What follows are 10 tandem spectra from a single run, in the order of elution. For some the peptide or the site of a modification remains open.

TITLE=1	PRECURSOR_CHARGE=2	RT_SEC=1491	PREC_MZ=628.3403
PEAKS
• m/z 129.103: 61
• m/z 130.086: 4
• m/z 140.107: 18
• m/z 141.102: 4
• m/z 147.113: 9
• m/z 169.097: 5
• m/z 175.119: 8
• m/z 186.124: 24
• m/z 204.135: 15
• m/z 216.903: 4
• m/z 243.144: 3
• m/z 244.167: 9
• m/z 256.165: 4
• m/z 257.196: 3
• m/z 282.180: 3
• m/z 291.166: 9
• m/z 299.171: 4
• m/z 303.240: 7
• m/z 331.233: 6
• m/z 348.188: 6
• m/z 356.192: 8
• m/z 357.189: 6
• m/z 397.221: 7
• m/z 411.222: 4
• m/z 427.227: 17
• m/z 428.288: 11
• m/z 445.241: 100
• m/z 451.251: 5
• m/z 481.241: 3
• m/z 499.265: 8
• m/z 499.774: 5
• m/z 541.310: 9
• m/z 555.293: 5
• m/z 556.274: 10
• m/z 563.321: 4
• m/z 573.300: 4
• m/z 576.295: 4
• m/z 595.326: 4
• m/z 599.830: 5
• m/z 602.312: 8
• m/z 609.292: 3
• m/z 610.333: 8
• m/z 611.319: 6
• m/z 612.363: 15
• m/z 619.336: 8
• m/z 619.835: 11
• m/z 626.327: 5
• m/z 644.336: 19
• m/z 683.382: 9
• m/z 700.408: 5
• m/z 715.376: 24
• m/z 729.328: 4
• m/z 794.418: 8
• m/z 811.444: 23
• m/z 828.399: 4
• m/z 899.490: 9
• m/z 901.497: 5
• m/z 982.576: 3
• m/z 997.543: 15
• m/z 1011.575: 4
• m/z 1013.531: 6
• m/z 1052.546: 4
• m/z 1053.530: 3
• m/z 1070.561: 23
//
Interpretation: GKGNK(+56.03)AAQPGSGK, 0.90
Mass error: -1.6 ppm
Marked peaks: y1-H2O = 129.103, y1-NH3 = 130.086, y1 = 147.113, b2-NH3 = 169.097, b2 = 186.124, y2 = 204.135, b3 = 243.144, internal K(+56.03)A = 256.165, y3 = 291.166, internal NK(+56.03) = 299.171, y4 = 348.188, internal GNK(+56.03) = 356.192, b4 = 357.189, b8-H2O 2+ = 397.221, y5-H2O = 427.227, y5 = 445.241, b5 = 541.310, b12 2+ = 555.293, y6-NH3 = 556.274, y6 = 573.300, b6-NH3 = 595.326, y12 2+ = 599.830, prec-H2O 2+ = 619.336, prec-NH3 2+ = 619.835, y7-H2O = 626.327, y7 = 644.336, b7 = 683.382, y8 = 715.376, b8-NH3 = 794.418, b8 = 811.444, y9 = 899.490, y10 = 1013.531, b11 = 1052.546, y11-NH3 = 1053.530, y11 = 1070.561

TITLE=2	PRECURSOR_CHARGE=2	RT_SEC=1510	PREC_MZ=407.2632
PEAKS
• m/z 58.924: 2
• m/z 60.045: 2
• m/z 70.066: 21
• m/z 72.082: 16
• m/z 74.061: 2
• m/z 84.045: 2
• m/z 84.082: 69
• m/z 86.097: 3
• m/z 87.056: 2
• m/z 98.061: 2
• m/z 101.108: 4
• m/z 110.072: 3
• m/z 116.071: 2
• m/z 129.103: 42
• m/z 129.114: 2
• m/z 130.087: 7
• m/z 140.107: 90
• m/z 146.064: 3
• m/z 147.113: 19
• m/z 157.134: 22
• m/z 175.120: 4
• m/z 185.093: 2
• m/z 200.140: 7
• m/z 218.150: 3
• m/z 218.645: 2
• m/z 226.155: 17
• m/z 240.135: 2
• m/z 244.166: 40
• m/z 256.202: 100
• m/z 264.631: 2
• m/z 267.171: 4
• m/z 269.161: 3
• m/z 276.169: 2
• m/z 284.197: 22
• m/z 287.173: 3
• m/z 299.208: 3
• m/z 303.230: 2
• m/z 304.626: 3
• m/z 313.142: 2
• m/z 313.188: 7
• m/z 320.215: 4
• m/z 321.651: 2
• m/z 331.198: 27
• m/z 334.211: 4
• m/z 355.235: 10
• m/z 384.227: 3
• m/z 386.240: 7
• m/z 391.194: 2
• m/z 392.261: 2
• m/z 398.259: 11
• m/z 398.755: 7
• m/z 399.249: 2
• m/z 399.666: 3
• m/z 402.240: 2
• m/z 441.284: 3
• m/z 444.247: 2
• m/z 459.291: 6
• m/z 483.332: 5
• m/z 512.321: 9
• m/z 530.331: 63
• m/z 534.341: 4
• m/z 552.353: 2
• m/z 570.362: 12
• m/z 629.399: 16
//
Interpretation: K(+56.03)VAKSPK, 0.90
Mass error: -0.2 ppm
Marked peaks: imm S = 60.045, imm P = 70.066, imm V = 72.082, imm K-NH3 = 84.082, imm K = 101.108, y1-H2O = 129.103, y1-NH3 = 130.087, y1 = 147.113, a1 = 157.134, internal SP = 185.093, internal AK = 200.140, y2-H2O = 226.155, y2 = 244.166, a2 = 256.202, b2-NH3 = 267.171, internal AKS-H2O = 269.161, b2 = 284.197, internal AKS = 287.173, internal VAK = 299.208, y3-H2O = 313.188, y3 = 331.198, b6 2+ = 334.211, b3 = 355.235, internal AKSP = 384.227, internal VAKS = 386.240, prec-H2O 2+ = 398.259, prec-NH3 2+ = 398.755, y4-H2O = 441.284, y4 = 459.291, b4 = 483.332, y5-H2O = 512.321, y5 = 530.331, b5-H2O = 552.353, b5 = 570.362, y6 = 629.399

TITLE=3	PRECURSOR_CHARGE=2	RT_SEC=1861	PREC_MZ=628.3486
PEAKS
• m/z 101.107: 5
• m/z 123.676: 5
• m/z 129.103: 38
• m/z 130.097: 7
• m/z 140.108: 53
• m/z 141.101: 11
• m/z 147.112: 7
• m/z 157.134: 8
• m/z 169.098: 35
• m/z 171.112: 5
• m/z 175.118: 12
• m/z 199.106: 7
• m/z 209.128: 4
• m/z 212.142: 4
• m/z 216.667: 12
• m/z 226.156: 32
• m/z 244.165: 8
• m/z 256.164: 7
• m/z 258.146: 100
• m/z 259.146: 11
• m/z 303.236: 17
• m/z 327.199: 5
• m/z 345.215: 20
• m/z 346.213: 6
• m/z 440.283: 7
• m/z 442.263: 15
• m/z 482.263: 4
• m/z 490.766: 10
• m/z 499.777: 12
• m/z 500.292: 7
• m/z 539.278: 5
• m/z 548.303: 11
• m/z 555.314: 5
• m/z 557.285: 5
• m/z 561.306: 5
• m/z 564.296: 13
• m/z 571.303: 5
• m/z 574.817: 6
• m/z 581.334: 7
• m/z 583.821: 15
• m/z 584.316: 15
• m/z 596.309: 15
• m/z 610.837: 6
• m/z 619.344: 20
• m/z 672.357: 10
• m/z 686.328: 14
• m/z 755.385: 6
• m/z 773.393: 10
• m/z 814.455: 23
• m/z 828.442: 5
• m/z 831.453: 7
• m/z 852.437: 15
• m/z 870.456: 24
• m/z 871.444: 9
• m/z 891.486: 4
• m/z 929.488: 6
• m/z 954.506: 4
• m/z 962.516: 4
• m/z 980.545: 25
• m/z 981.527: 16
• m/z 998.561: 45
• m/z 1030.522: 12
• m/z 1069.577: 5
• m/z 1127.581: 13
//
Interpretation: KPTTEEKK(+56.03)PAA, 0.55 or KPTTEEK(+56.03)KPAA, 0.35
Too few site-determining ions to place the modification firmly.
Marked peaks (top candidate): a1 = 101.107, internal PA-CO = 141.101, internal PA = 169.098, internal PT-CO = 171.112, internal PT = 199.106, b2-NH3 = 209.128, b2 = 226.156, y3 = 258.146, b3 = 327.199, y4 = 442.263, b8-H2O 2+ = 490.766, b8 2+ = 499.777, b5-H2O = 539.278, b9 2+ = 548.303, b5 = 557.285, y10 2+ = 564.296, internal EEKK(+56.03) = 571.303, b10-H2O 2+ = 574.817, b10 2+ = 583.821, prec-H2O 2+ = 619.344, b6 = 686.328, y7 = 828.442, y8 = 929.488, b8-H2O = 980.545, b8-NH3 = 981.527, b8 = 998.561, y9 = 1030.522, y10 = 1127.581

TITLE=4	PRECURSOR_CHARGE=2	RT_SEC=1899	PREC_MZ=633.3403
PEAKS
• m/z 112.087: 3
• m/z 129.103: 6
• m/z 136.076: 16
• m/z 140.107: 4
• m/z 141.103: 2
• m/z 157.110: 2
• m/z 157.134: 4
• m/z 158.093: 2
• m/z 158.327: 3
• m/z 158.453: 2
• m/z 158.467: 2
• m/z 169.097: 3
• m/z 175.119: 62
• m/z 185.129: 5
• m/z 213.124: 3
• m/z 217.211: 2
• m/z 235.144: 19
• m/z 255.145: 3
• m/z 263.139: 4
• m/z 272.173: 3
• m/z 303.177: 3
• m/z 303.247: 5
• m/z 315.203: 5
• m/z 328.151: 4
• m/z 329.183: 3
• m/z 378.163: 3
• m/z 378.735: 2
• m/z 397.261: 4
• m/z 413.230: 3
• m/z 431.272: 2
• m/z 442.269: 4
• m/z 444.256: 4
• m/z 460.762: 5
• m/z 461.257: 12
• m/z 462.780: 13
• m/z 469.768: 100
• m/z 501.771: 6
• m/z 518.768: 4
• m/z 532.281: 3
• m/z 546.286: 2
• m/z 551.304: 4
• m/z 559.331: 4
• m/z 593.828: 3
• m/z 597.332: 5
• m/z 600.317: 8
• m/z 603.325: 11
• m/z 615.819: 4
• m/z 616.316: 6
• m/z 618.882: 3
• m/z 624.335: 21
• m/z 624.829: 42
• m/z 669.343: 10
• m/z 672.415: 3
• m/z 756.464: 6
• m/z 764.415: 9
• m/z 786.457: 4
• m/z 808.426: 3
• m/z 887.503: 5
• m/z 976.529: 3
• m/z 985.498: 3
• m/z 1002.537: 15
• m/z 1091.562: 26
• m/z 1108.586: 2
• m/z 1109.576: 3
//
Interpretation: YVDTNLQKQR picked at isotope +1, 0.99
Marked peaks: imm R-NH3 = 112.087, imm Y = 136.076, y1-H2O = 157.110, y1-NH3 = 158.093, y1 = 175.119, a2 = 235.144, b2 = 263.139, y2 = 303.177, internal TNL = 329.183, b3 = 378.163, y3 = 431.272, y7 2+ = 444.256, y8 2+ = 501.771, y9 2+ = 551.304, y4 = 559.331, y5 = 672.415, y6 = 786.457, y7 = 887.503, y8-NH3 = 985.498, y8 = 1002.537

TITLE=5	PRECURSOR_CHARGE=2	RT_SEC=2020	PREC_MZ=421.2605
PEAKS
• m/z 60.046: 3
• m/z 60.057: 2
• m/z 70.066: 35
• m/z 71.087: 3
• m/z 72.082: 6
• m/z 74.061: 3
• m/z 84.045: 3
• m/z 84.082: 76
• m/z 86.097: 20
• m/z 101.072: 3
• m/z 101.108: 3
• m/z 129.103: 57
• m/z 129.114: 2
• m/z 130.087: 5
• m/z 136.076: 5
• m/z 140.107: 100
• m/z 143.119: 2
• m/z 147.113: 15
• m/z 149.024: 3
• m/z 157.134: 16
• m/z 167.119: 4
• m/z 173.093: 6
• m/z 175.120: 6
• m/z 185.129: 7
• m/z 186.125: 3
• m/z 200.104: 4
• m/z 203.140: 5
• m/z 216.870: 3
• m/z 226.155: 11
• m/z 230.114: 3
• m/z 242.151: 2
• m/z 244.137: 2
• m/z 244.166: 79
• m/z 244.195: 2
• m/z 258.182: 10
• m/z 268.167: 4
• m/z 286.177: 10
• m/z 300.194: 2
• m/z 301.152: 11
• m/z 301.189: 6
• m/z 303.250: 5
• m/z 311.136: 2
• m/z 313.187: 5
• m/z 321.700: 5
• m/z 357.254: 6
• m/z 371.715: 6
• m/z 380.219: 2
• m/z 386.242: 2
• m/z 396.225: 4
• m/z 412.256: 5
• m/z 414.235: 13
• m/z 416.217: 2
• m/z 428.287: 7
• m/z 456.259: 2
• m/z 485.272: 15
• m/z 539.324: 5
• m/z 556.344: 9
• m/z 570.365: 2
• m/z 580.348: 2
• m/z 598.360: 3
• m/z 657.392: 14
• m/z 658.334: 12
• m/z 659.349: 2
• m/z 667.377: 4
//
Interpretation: (+56.03)-KTQALPK, 0.60 or K(+56.03)TQALPK, 0.30
Too few site-determining ions to place the modification firmly.
Marked peaks (top candidate): imm P = 70.066, imm T = 74.061, imm Q-NH3 = 84.045, imm K-NH3 = 84.082, imm L/I = 86.097, imm Q = 101.072, imm K = 101.108, y1-H2O = 129.103, y1-NH3 = 130.087, y1 = 147.113, a1 = 157.134, b1 = 185.129, internal QA = 200.104, y2-H2O = 226.155, internal TQ = 230.114, y2 = 244.166, a2 = 258.182, b2-H2O = 268.167, b2 = 286.177, internal TQA = 301.152, internal QAL = 313.187, y3 = 357.254, a3 = 386.242, b3-H2O = 396.225, prec-H2O 2+ = 412.256, b3 = 414.235, y4 = 428.287, b4 = 485.272, y5-NH3 = 539.324, y5 = 556.344, a5 = 570.365, b5-H2O = 580.348, b5 = 598.360, y6 = 657.392

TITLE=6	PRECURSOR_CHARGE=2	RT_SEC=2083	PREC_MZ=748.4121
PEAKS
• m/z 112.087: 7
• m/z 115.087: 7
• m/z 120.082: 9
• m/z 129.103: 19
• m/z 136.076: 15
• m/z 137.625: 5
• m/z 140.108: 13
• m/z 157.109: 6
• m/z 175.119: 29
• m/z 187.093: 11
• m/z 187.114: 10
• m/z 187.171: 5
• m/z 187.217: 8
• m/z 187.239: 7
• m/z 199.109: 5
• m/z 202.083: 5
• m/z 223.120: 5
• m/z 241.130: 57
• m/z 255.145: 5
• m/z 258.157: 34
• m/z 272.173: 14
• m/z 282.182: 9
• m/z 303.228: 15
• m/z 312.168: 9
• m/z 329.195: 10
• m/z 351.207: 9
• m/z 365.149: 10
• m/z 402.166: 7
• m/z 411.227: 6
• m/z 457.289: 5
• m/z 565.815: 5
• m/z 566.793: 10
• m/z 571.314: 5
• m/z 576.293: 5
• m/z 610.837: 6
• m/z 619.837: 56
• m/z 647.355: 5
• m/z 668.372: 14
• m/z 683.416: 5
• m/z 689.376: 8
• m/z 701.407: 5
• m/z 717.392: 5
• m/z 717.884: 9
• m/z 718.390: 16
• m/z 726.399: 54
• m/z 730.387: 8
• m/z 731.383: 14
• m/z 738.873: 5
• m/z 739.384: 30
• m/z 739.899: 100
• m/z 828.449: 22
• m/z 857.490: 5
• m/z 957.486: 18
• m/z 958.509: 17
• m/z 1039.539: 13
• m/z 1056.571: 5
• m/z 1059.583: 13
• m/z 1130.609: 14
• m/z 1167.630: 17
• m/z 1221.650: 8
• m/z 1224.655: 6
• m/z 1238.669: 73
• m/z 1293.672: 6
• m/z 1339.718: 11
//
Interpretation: TRPK(+56.03)EGWQKGPR, 0.90
Mass error: +2.7 ppm
Marked peaks: imm R-NH3 = 112.087, y1-H2O = 157.109, y1 = 175.119, b2-NH3 = 241.130, y2-NH3 = 255.145, b2 = 258.157, y2 = 272.173, internal PK(+56.03) = 282.182, y3-NH3 = 312.168, y3 = 329.195, internal PK(+56.03)E = 411.227, y4 = 457.289, y9 2+ = 571.314, y10-H2O 2+ = 610.837, y10 2+ = 619.837, b5 = 668.372, y11-NH3 2+ = 689.376, prec-NH3 2+ = 739.899, y7 = 828.449, y8 = 957.486, b8 = 1039.539, b9 = 1167.630, y10-NH3 = 1221.650, b10 = 1224.655, y10 = 1238.669

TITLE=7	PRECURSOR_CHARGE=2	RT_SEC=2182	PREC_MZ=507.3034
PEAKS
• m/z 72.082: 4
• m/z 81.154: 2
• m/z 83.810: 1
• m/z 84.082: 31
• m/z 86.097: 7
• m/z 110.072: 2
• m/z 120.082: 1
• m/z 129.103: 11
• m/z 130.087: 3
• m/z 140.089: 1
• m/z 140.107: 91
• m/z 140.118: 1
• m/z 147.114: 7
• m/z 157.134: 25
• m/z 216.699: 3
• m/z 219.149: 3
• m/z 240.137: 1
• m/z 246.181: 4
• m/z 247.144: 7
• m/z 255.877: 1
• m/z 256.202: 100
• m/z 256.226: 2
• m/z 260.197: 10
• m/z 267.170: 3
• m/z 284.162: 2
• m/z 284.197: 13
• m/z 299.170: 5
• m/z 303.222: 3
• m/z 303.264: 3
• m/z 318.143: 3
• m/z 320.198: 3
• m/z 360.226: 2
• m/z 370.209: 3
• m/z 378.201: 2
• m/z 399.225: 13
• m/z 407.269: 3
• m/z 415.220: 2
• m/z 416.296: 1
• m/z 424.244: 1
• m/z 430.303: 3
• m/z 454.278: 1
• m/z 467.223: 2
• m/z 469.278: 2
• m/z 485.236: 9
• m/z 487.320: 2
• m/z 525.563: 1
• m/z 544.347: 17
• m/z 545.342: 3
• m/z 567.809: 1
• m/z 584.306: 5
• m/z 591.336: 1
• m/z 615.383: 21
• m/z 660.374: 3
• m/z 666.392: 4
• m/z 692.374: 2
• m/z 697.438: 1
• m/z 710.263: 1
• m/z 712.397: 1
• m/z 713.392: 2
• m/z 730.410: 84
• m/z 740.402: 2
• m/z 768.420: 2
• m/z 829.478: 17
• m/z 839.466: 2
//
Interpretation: K(+56.03)VDAGGK(+56.03)VK, 0.85 or (+56.03)-KVDAGGK(+56.03)VK, 0.05
Too few site-determining ions to place the modification firmly.
Mass error: +0.5 ppm
Marked peaks (top candidate): imm V = 72.082, imm K-NH3 = 84.082, y1-H2O = 129.103, y1-NH3 = 130.087, y1 = 147.114, a1 = 157.134, y2 = 246.181, a2 = 256.202, b2-NH3 = 267.170, b2 = 284.197, internal GGK(+56.03) = 299.170, internal AGGK(+56.03) = 370.209, b3 = 399.225, y3 = 430.303, y4 = 487.320, y5 = 544.347, b6 = 584.306, y6 = 615.383, y7-H2O = 712.397, y7 = 730.410, b7 = 768.420, y8 = 829.478

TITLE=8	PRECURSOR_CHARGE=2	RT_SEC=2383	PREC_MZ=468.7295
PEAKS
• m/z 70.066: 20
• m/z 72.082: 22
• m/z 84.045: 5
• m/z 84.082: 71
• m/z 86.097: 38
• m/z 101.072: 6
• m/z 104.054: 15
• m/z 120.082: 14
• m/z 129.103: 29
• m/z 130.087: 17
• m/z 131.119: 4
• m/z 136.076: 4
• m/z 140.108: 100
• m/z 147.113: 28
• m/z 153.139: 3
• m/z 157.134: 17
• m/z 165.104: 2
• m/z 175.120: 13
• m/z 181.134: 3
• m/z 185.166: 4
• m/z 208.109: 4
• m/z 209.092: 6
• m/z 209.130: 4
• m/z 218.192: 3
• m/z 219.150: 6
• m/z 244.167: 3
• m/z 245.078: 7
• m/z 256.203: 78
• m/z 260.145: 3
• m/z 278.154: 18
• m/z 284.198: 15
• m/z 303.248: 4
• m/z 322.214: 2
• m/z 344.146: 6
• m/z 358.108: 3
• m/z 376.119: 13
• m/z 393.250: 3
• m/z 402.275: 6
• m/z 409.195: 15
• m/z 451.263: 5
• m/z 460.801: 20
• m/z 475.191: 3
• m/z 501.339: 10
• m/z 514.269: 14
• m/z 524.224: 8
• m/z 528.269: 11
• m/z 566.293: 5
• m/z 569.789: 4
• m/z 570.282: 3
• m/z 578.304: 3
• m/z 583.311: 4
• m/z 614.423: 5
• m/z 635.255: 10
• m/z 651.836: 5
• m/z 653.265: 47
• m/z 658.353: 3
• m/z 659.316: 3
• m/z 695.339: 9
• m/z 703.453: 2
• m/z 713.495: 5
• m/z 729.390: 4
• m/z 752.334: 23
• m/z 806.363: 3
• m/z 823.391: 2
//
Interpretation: K(+56.03)VEDMMK, 0.90
Mass error: -1.3 ppm
Marked peaks: imm V = 72.082, imm E-H2O = 84.045, imm K-NH3 = 84.082, imm M = 104.054, y1-H2O = 129.103, y1-NH3 = 130.087, y1 = 147.113, a1 = 157.134, a2 = 256.203, y2-H2O = 260.145, y2 = 278.154, b2 = 284.198, internal VED = 344.146, internal EDM-H2O = 358.108, internal EDM = 376.119, y3 = 409.195, internal VEDM = 475.191, y4 = 524.224, b4 = 528.269, y5-H2O = 635.255, y5 = 653.265, b5 = 659.316, y6 = 752.334

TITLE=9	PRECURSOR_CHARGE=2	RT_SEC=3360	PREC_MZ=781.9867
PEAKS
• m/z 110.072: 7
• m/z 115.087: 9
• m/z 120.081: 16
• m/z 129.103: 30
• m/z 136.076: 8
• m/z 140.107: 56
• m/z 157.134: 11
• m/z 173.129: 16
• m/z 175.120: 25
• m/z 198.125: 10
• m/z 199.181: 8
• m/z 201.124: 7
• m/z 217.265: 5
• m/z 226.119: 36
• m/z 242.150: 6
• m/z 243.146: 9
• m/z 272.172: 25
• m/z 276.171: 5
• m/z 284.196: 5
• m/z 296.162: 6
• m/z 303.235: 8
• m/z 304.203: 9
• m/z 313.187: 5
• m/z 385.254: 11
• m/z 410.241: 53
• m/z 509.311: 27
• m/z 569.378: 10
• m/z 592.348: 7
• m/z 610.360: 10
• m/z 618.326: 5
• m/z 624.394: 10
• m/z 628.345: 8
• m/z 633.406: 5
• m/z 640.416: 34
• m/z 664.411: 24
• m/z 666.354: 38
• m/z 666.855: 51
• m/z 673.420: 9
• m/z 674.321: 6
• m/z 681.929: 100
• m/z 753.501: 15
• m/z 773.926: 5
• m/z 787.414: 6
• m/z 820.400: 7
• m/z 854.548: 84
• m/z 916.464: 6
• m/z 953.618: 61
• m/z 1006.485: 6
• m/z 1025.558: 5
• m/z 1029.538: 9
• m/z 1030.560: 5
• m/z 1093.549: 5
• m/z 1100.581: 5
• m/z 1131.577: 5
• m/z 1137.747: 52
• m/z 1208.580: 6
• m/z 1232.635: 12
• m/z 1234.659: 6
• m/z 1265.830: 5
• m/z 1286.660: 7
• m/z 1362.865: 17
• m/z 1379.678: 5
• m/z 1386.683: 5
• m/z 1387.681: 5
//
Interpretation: TVPQK(+56.03)VTIAK(+56.03)IPR, 0.90
Mass error: +2.1 ppm
Marked peaks: a2 = 173.129, y1 = 175.120, internal PQ-CO = 198.125, b2 = 201.124, internal PQ = 226.119, y2 = 272.172, internal K(+56.03)V = 284.196, internal QK(+56.03) = 313.187, y3 = 385.254, internal PQK(+56.03) = 410.241, internal VPQK(+56.03) = 509.311, y4 = 569.378, b5-H2O = 592.348, b5 = 610.360, y10-H2O 2+ = 624.394, y10 2+ = 633.406, y5 = 640.416, y11-NH3 2+ = 673.420, y11 2+ = 681.929, y6 = 753.501, y7 = 854.548, y8 = 953.618, y9 = 1137.747

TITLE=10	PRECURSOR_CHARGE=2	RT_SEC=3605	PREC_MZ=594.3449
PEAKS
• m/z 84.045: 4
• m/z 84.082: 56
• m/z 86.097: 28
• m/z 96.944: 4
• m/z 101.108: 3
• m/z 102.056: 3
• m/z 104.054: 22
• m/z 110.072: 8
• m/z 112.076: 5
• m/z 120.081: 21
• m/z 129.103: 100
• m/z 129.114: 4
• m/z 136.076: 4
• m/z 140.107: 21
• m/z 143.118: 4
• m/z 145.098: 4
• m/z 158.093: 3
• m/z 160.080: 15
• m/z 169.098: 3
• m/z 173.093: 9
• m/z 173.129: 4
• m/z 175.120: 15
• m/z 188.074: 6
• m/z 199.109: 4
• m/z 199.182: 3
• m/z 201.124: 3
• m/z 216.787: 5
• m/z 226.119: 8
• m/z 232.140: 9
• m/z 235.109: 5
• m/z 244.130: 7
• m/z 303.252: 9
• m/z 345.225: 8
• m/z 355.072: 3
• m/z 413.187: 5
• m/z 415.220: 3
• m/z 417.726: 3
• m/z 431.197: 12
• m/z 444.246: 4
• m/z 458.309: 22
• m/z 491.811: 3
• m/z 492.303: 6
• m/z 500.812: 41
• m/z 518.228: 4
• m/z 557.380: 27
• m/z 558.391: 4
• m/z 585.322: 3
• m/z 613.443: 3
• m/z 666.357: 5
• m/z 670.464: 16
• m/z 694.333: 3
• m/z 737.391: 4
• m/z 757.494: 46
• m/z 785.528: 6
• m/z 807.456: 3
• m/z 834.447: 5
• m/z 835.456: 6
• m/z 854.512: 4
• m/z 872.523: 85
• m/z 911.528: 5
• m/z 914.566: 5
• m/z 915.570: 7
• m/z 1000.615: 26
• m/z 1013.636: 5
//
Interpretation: unknown

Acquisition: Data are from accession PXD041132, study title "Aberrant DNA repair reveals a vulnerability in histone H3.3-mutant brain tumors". Sample source (organism): Homo sapiens. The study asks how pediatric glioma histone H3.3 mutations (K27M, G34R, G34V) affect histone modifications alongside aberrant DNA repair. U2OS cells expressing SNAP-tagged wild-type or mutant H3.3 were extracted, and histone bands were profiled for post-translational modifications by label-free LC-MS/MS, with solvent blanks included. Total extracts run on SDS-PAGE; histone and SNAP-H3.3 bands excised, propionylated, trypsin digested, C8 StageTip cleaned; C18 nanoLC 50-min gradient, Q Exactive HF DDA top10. The proteins were cleaved with trypsin. The fragmentation method was HCD, and the measurements were made on Q Exactive HF.